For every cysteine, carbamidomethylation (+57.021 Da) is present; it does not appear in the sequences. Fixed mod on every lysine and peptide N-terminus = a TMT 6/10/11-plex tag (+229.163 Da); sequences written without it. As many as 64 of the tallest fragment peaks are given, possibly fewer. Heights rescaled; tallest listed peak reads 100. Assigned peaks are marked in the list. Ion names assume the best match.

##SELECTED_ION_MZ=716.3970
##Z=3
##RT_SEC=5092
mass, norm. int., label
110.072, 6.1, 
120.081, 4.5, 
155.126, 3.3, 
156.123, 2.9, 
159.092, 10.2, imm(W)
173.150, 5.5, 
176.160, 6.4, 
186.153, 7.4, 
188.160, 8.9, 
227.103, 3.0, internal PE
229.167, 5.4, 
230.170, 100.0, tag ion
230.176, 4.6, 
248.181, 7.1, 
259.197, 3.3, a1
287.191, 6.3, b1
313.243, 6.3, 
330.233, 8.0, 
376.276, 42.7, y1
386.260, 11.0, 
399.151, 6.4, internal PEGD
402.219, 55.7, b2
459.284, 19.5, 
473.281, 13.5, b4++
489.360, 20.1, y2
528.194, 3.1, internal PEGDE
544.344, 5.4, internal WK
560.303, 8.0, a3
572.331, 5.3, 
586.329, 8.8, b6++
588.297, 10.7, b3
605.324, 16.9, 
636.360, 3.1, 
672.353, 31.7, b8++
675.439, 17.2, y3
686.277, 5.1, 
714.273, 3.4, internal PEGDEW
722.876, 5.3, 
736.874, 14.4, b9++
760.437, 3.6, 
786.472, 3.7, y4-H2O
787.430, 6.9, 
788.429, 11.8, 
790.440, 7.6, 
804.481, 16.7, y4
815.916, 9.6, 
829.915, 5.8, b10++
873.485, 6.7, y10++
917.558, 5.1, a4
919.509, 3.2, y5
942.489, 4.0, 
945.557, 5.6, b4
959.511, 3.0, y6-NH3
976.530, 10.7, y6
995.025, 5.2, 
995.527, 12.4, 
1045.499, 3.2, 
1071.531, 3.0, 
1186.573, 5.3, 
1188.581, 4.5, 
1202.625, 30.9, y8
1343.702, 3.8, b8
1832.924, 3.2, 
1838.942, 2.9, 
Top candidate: GDWKPEGDEWLK
Match confidence: 0.99
PTMs: only the fixed ones
Mass error: +1.1 ppm
Share of listed intensity explained: 67%
Bond coverage: 10 of 11
Source protein: Trimeric intracellular cation channel type B (TMEM38B, Q9NVV0)
Protein's organism: Homo sapiens
Order not fixed by the main ion series: P5-E6

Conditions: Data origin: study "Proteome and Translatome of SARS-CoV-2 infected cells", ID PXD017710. Taxonomy: Homo sapiens. Enzyme: trypsin. Note that the data were acquired on Q Exactive HF with HCD fragmentation.